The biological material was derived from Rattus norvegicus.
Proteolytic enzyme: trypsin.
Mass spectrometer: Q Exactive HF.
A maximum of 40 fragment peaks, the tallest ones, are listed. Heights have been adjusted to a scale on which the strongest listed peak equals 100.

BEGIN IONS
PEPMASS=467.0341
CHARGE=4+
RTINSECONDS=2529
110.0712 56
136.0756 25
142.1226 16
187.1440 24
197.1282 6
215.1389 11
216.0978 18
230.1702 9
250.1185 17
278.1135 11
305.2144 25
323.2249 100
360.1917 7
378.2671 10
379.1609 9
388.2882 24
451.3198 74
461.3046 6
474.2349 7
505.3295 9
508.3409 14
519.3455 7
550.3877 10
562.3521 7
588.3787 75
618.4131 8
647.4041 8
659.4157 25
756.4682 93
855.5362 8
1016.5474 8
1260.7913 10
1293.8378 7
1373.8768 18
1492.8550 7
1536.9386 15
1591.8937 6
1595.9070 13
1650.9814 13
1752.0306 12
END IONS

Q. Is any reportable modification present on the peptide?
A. Yes. On the peptide: a TMTpro tag on the N-terminus and a TMTpro tag on K11.

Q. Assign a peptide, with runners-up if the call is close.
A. [+304.2071]-ITNYLTVPAHK[+304.2071]
ID confidence: 0.99

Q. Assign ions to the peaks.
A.
- imm(H), 110.0712
- imm(Y), 136.0756
- LT-CO internal, 187.1440
- VP internal, 197.1282
- LT internal, 215.1389
- TN internal, 216.0978
- NY-CO internal, 250.1185
- NY internal, 278.1135
- tag ion, 305.2144
- TNY internal, 379.1609
- y1+, 451.3198
- b2+, 519.3455
- y2+, 588.3787
- y3+, 659.4157
- y4+, 756.4682
- y5+, 855.5362

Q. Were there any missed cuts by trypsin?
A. There are none.

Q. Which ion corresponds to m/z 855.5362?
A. The signal at m/z 855.5362 is annotated y5+: the last 5 residues (VPAHK), charge 1+.